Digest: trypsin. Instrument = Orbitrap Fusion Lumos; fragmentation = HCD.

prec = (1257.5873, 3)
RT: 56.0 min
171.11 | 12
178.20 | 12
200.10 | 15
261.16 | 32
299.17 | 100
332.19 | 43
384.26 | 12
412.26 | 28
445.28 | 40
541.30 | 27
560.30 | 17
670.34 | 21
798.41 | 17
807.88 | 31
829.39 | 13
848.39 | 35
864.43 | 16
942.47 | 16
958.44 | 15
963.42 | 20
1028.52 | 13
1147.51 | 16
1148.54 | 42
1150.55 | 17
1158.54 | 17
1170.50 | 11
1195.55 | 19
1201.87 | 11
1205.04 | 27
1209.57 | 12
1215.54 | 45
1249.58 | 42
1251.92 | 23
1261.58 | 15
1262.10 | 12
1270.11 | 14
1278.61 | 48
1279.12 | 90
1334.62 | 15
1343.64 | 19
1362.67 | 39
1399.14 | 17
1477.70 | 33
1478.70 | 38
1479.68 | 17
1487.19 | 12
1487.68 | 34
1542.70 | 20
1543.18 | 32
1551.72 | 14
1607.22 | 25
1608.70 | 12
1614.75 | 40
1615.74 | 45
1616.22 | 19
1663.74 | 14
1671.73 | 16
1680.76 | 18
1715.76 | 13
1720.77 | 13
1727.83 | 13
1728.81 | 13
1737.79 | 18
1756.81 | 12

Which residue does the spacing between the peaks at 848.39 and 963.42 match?
The gap amounts to 115.03; the matching residue is aspartate (D) at residue mass 115.03.

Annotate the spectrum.
171.11 [b2]; 200.10 [internal-AQ]; 261.16 [y2]; 299.17 [b3]; 332.19 [y3]; 384.26 [a4]; 412.26 [b4]; 445.28 [y4]; 541.30 [b5]; 560.30 [y5]; 670.34 [b6]; 798.41 [b7]; 807.88 [y14²⁺]; 848.39 [y7]; 864.43 [y15²⁺]; 958.44 [b8]; 963.42 [y8]; 1028.52 [y18²⁺]; 1147.51 [b19²⁺]; 1148.54 [y10]; 1205.04 [b20²⁺]; 1215.54 [b10]; 1249.58 [y11]; 1251.92 [prec-NH3³⁺]; 1261.58 [b21²⁺]; 1270.11 [y22-NH3²⁺]; 1278.61 [y22²⁺]; 1279.12 [y22²⁺ M+1]; 1334.62 [y23-NH3²⁺]; 1362.67 [y12]; 1477.70 [y13]; 1478.70 [y13 M+1]; 1487.19 [y25²⁺]; 1487.68 [y25²⁺ M+1]; 1542.70 [y26-NH3²⁺]; 1607.22 [y27-NH3²⁺]; 1614.75 [y14]; 1615.74 [y27²⁺]; 1663.74 [b28²⁺]; 1671.73 [y28-NH3²⁺]; 1715.76 [b14]; 1727.83 [y15]

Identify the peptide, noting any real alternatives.
VAQLEEQC(cam)QEPC(cam)KDTVQIHDITGKDC(cam)QDIANK (confidence 99%)

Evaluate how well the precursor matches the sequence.
+1.5 ppm, based on a calculated m/z of 1257.5855.